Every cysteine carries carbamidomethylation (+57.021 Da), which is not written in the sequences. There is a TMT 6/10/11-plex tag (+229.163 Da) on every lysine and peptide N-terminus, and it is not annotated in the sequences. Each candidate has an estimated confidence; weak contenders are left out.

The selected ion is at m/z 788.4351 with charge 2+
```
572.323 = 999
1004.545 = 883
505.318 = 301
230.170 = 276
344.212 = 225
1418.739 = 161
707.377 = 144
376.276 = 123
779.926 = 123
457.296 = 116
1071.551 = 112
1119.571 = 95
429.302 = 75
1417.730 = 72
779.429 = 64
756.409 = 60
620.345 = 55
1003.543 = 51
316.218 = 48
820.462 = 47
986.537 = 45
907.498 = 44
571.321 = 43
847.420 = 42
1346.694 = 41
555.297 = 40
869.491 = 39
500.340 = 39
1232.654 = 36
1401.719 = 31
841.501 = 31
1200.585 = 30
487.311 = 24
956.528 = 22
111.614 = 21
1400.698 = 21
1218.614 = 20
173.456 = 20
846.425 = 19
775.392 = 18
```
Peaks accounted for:
y1+: 376.276
y2+: 505.318
y3+: 620.345
y4+: 707.377
y5+: 820.462
y6+: 907.498
y7+: 1004.545
y8+: 1119.571
y9+: 1232.654
b1+: 344.212
b2+: 457.296
b3+: 572.323
b5+: 756.409
b6+: 869.491
b7+: 956.528
b8+: 1071.551
b9+: 1200.585
y2-H2O+: 487.311
y7-H2O+: 986.537
b3-NH3+: 555.297
a1+: 316.218
a2+: 429.302
a6+: 841.501
p-H2O++: 779.429
p-NH3++: 779.926
whole tag: 230.170
Interpretation: NLDPSISDEK [almost certain]
Modifications: only the fixed ones
Molecular formula: C62[13C]8H116N14[15N]2O24
Monoisotopic mass: 1574.8557 Da
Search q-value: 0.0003
Taxon: Arabidopsis thaliana
Observed mass: 1574.856 Da

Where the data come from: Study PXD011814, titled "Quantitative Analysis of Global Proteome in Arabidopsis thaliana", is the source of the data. Source organism: Arabidopsis thaliana. Sample details: material: seedling. The peptides result from digestion with trypsin. Fragmentation was carried out by HCD, with Q Exactive as the instrument.